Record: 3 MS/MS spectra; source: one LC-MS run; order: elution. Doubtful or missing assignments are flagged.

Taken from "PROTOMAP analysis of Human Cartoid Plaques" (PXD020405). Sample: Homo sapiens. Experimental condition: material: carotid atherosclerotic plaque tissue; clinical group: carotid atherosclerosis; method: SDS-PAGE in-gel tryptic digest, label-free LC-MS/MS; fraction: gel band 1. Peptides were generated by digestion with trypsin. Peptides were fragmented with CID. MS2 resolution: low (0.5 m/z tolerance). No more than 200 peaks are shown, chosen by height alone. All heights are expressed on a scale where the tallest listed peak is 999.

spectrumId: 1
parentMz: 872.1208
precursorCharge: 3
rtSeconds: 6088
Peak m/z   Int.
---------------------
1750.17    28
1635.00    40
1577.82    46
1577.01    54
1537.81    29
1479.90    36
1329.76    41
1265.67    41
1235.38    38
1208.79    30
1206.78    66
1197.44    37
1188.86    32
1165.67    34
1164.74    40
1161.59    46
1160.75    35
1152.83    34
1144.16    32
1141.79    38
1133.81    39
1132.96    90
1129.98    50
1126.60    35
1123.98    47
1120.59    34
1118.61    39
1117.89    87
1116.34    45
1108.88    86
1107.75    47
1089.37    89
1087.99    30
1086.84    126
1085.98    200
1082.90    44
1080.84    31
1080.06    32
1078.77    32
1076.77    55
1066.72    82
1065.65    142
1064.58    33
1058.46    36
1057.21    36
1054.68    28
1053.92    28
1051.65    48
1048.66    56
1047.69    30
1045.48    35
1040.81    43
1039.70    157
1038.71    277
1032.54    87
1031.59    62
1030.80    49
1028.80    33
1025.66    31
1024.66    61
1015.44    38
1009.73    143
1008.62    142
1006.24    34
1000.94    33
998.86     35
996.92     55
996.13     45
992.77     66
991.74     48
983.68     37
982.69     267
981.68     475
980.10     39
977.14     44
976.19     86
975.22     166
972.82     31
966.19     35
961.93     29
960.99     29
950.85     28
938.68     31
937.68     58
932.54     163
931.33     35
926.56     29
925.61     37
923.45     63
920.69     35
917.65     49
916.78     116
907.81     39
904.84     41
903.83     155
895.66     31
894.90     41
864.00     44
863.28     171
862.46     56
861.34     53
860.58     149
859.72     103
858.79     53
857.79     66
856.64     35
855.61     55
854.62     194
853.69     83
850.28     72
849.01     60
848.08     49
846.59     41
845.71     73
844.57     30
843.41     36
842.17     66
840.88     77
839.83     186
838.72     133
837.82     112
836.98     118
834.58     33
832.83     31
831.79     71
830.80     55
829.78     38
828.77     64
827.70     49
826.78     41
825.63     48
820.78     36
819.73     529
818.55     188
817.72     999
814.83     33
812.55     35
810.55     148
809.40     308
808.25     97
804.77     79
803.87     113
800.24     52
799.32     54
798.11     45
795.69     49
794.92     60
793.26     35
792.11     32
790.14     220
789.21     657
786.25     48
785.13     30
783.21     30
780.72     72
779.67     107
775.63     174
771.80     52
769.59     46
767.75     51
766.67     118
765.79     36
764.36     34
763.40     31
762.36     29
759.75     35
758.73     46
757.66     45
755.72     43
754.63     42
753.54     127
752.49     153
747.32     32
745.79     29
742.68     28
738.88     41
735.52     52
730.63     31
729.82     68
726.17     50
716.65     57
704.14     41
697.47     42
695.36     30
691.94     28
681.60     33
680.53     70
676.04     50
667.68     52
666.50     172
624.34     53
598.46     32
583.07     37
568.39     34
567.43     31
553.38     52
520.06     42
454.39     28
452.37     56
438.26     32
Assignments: y4 at 452.37 | y5 +D[Carbamidomethyl] at 624.34 | y6 +Q at 752.49 | y7 +G at 809.40 | y9 +QQ at 1065.65 | y11 +TV at 1265.67 | y15^2 at 817.72 | y18^2 +SID at 975.22 | b4 at 454.39 | b5 +V at 553.38 | b6 +I at 666.50 | b9 +SID at 981.68 | b10 +P at 1078.77 | b15^2 at 775.63 | b16^2 +Q at 839.83 | b17^2 +Q at 903.83 | b21^2 at 1117.89 | b15-H2O^2 at 766.67 | b21-H2O^2 at 1108.88 | b6+i at 667.68 | y7+i at 810.55 | b9+i at 982.69 | y9+i at 1066.72
Candidate sequences:
1) LRSPVISIDPPSSTVQQGQD[Carbamidomethyl]ASFK 0.70
2) none of these 0.30

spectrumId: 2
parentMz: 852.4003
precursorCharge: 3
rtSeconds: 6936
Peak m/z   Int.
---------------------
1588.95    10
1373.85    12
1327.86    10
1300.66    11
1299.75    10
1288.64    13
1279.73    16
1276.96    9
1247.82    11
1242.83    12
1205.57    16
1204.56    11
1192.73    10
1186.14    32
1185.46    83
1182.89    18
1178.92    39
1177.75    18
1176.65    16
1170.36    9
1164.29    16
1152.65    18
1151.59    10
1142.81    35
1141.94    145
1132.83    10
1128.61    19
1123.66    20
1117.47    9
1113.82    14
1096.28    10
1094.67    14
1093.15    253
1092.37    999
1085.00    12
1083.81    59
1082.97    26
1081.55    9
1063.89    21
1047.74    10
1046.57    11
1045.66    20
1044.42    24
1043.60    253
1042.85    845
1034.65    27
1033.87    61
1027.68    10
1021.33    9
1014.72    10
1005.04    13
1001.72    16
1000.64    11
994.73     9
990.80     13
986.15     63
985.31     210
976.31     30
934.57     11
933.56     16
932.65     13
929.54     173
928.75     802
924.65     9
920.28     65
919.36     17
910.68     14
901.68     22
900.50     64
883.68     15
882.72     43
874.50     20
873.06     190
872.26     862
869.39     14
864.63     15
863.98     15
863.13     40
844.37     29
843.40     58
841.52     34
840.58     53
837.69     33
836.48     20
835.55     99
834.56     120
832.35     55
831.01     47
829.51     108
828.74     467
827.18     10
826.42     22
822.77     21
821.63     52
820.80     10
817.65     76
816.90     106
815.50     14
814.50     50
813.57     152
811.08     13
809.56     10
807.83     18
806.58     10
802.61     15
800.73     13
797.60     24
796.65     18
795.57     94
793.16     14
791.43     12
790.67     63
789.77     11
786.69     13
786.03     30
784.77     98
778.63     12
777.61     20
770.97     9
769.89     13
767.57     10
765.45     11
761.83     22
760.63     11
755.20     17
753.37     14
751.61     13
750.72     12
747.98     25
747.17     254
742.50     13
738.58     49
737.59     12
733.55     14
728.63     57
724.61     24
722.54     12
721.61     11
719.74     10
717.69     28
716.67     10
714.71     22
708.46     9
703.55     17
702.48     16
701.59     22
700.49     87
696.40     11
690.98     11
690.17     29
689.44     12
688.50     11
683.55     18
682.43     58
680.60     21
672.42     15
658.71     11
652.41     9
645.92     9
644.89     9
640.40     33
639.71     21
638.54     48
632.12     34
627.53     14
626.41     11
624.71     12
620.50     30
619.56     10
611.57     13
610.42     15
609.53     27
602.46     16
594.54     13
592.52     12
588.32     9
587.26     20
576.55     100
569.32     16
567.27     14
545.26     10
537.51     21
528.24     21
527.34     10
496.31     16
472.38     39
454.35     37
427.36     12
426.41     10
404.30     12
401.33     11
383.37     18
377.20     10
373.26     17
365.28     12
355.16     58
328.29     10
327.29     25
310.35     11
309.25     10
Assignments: y6 at 821.63 | y10^2 at 576.55 | y11^2 +Q at 640.40 | y13^2 +NV at 747.17 | y14^2 +Y at 828.74 | y15^2 +S at 872.26 | y16^2 +L at 928.75 | y17^2 +L at 985.31 | y18^2 +D at 1042.85 | y19^2 +V at 1092.37 | y20^2 +V at 1141.94 | y21^2 +S at 1185.46 | b5 at 472.38 | b6 +D at 587.26 | b7 +L at 700.49 | b8 +L at 813.57 | b9 +S at 900.50 | b4-H2O at 355.16 | b7-H2O at 682.43 | b8-H2O at 795.57 | b6+i at 588.32 | b7-H2O+i at 683.55 | b7+i at 701.59 | b8-H2O+i at 796.65 | b8+i at 814.50 | y6+i at 822.77 | b9+i at 901.68
Candidate sequences:
1) ADSVVDLLSYNVQGSGETTYD[Carbamidomethyl]HK 0.35
2) ADSVVDLLSYNVQGSGETTYDH[Carbamidomethyl]K 0.20
3) ADSVVDLLSYNVQGSGE[Carbamidomethyl]TTYDHK 0.10
4) none of these 0.35
The doubt is over which residue is modified.

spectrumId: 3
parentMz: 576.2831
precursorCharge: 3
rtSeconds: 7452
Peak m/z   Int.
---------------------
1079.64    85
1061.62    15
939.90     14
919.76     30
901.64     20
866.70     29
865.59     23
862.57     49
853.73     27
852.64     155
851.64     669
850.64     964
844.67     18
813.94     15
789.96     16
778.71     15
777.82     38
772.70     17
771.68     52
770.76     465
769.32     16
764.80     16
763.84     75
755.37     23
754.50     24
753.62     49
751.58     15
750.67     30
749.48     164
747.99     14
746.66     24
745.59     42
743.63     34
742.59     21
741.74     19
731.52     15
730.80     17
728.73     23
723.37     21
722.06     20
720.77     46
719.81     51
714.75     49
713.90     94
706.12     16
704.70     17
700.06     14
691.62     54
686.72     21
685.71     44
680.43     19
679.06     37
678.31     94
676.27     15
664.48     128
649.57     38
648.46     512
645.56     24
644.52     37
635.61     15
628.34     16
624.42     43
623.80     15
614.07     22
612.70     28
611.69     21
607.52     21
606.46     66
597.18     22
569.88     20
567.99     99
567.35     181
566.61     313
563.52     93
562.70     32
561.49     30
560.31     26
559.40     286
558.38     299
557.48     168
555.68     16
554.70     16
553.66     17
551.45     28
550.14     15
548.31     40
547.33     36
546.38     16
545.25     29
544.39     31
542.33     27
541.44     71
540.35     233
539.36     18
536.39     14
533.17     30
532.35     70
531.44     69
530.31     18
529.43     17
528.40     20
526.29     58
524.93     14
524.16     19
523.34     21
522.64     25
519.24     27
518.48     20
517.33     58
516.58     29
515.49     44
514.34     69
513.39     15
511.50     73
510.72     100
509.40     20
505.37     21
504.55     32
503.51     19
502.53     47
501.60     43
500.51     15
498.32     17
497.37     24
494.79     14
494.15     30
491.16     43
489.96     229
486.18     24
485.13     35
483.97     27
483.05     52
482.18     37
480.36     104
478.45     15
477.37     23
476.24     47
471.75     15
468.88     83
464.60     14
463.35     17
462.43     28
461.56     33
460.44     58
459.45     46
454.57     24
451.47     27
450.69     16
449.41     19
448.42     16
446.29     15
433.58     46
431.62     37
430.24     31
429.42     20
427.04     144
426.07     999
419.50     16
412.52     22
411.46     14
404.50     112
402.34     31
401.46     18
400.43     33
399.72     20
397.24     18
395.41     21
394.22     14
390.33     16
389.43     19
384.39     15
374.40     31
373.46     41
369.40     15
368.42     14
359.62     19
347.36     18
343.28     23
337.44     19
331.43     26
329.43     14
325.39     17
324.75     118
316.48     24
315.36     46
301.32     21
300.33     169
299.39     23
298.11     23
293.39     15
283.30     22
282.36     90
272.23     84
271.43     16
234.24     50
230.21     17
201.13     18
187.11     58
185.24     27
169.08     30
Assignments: y4 at 480.36 | y5 +A at 551.45 | y6 +P at 648.46 | y6^2 at 324.75 | y8 +GC[Carbamidomethyl] at 865.59 | y9^2 +L at 489.96 | y11^2 +YW at 664.48 | b3 +SIA at 272.23 | b5 +QY at 563.52 | b5^2 at 282.36 | b6 +W at 749.48 | b7 +L at 862.57 | b9 +GC[Carbamidomethyl] at 1079.64 | b9^2 at 540.35 | y6+i at 649.57 | b6+i at 750.67
Candidate sequences:
1) SIAQYWLGC[Carbamidomethyl]PAPGH[Carbamidomethyl]L 0.35
2) none of these 0.65